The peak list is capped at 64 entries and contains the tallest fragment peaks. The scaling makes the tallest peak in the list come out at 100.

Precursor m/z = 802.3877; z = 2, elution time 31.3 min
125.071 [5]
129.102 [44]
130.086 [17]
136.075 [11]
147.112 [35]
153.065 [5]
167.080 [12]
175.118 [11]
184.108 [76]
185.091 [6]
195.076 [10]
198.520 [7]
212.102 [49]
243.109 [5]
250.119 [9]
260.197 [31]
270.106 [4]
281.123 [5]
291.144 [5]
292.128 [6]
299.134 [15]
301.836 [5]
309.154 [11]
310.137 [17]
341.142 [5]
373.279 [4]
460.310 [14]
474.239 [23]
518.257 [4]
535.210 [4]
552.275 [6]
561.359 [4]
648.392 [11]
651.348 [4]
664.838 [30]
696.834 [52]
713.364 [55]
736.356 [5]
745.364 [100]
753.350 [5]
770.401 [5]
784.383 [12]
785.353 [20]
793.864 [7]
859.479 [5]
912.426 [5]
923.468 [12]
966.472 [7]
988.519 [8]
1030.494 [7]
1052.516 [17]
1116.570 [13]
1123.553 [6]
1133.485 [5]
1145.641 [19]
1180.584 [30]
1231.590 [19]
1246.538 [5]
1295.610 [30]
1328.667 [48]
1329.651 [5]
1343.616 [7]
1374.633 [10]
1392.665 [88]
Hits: {"NPPN[Deamidated]GAEM[Oxidation]QSTSILK": "99%"}
Mods: deamidation on N4 and oxidation on M8
Theoretical neutral mass: 1602.7559 Da
Cleavages seen: 12 of 14
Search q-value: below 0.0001
Organism: Sordaria macrospora
Measured neutral mass: 1602.761 Da
Residues whose order the peaks leave open: E7-Q9
Ion assignments:
| m/z | ion |
|---|---|
| 129.102 | y1-H2O |
| 130.086 | y1-NH3 |
| 147.112 | y1 |
| 184.108 | a2 |
| 195.076 | b2-NH3 |
| 212.102 | b2 |
| 260.197 | y2 |
| 270.106 | int(PN[Deamidated]G) |
| 291.144 | b3-H2O |
| 292.128 | b3-NH3 |
| 309.154 | b3 |
| 310.137 | int(PPN[Deamidated]) |
| 341.142 | int(PN[Deamidated]GA) |
| 373.279 | y3 |
| 460.310 | y4 |
| 518.257 | y9-NH3²⁺ |
| 535.210 | b6-NH3 |
| 561.359 | y5 |
| 648.392 | y6 |
| 664.838 | y13-CH4SO²⁺ |
| 696.834 | y13²⁺ |
| 713.364 | y14-CH4SO²⁺ |
| 736.356 | y14-H2O²⁺ |
| 745.364 | y14²⁺ |
| 793.864 | parent-NH3²⁺ |
| 859.479 | y8-CH4SO |
| 1052.516 | y9 |
| 1123.553 | y10 |
| 1180.584 | y11 |
| 1295.610 | y12 |
| 1328.667 | y13-CH4SO |
| 1392.665 | y13 |

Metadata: Taxonomy: Sordaria macrospora. Conditions of this sample: strain: R19027 (wild type); genotype: wild type; genome: PRJNA391581; material: mycelium; time: 7 days; medium: BMM liquid medium; method: trypsin digestion, pH 8. Enzymatic digestion was performed using trypsin.